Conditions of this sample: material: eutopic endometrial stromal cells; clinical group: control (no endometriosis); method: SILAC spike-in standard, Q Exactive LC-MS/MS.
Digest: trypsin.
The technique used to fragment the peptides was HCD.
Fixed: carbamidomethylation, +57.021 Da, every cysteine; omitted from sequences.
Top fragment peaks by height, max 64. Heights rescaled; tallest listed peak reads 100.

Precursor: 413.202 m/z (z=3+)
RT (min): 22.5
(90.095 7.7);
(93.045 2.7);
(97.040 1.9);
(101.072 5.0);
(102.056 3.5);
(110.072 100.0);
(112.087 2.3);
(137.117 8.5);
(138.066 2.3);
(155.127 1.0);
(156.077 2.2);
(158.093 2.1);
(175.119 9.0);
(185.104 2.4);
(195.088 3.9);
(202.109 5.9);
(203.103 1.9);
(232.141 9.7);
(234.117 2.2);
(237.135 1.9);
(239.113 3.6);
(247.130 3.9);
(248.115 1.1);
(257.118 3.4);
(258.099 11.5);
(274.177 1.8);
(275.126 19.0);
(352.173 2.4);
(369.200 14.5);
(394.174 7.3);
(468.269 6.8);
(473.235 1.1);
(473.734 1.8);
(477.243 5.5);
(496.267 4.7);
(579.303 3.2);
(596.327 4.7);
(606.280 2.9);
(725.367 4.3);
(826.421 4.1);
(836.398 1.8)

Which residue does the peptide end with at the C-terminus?
Arginine, symbol R.

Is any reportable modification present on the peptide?
No modification to report.

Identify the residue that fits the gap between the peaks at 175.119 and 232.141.
The gap amounts to 57.022; the matching residue is glycine (G) at residue mass 57.021.

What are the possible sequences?
HHHTEQVHGR
Estimated confidence: confident

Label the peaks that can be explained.
175.119 is y1, 232.141 is y2, 369.200 is y3, 185.104 is y3^2, 468.269 is y4, 596.327 is y5, 725.367 is y6, 826.421 is y7, 275.126 is b2, 138.066 is b2^2, 257.118 is b4^2, 158.093 is y1-NH3, 352.173 is y3-NH3, 579.303 is y5-NH3, 473.235 is y8-H2O^2, 473.734 is y8-NH3^2, 394.174 is b3-H2O, 248.115 is b4-H2O^2, 247.130 is a2, 195.088 is int(HG), 237.135 is int(VH), 239.113 is int(HT), 101.072 is immonium Q, 102.056 is immonium E, 110.072 is immonium H, 112.087 is immonium R-NH3

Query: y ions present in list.
y1, y2, y3, y4, y5, y6 and y7.